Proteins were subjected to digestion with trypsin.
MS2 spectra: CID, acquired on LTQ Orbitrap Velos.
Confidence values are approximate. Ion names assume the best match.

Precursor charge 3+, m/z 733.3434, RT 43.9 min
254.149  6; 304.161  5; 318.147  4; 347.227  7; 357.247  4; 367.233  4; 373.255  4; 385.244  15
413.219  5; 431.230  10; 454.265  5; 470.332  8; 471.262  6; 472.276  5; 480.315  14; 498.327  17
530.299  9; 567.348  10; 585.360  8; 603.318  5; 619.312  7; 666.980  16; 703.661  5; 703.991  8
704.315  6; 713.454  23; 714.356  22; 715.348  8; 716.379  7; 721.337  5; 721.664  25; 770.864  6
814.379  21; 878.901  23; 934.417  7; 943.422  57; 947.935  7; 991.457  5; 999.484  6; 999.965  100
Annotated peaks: y2+ +ER 304.161, y9++ 619.312, y12++ +TSD 770.864, y13++ +S 814.379, y14++ +E 878.901, y15++ +E 943.422, y16++ +I 999.965, y16+++ 666.980, b16++ 947.935, y7-H2O++ 471.262, y15-H2O++ 934.417, y16-NH3++ 991.457
Ranked matches: {"AQIEESTSDYDREKLQ[Deamidated]ER": "85%"}
Precursor mass error: -2.3 ppm; Share of listed intensity explained: 50%; Cleavages seen: 7 of 17; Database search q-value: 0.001; Observed mass: 2197.008 Da